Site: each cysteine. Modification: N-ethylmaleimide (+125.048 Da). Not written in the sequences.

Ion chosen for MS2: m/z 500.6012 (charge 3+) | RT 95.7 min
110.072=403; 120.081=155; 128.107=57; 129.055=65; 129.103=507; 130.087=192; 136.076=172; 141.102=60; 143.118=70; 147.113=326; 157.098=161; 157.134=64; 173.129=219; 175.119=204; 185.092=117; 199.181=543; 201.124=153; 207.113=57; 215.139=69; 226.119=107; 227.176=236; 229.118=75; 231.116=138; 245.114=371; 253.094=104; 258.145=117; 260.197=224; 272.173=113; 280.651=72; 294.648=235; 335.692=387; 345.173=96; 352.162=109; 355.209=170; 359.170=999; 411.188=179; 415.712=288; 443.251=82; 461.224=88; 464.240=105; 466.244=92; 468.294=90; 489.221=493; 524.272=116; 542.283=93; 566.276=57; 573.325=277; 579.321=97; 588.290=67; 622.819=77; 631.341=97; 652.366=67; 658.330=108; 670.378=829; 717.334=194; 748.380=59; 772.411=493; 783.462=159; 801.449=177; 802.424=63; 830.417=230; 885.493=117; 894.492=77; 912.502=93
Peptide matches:
  HDVHVELPPSELK - 0.99
Chemical formula: C67H106N18O21
Precursor error: +2.5 ppm
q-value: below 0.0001
Precursor neutral mass: 1498.782 Da
Order not shown by the fragments: H1-D2, P9-E11
Explained peaks: imm. H at 110.072, y1-H2O+ at 129.103, y1-NH3+ at 130.087, y1+ at 147.113, PS-CO internal at 157.098, PS internal at 185.092, VE-CO internal at 201.124, VE internal at 229.118, b4++ at 245.114, b2+ at 253.094, y2+ at 260.197, b5++ at 294.648, y6++ at 335.692, b3+ at 352.162, b6++ at 359.170, PPSE internal at 411.188, b7++ at 415.712, a4+ at 461.224, b8++ at 464.240, b4+ at 489.221, PPSEL internal at 524.272, y5+ at 573.325, b5+ at 588.290, y6-H2O+ at 652.366, y6+ at 670.378, b6+ at 717.334, y7+ at 783.462, a7+ at 802.424, b7+ at 830.417, y8-H2O+ at 894.492, y8+ at 912.502

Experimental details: Source species: Drosophila melanogaster. Experimental condition: strain: S2R+; material: cells; genotype: control knockdown (lacZ dsRNA). The proteins were cleaved with trypsin. Spectra were recorded on Q Exactive Plus using HCD fragmentation.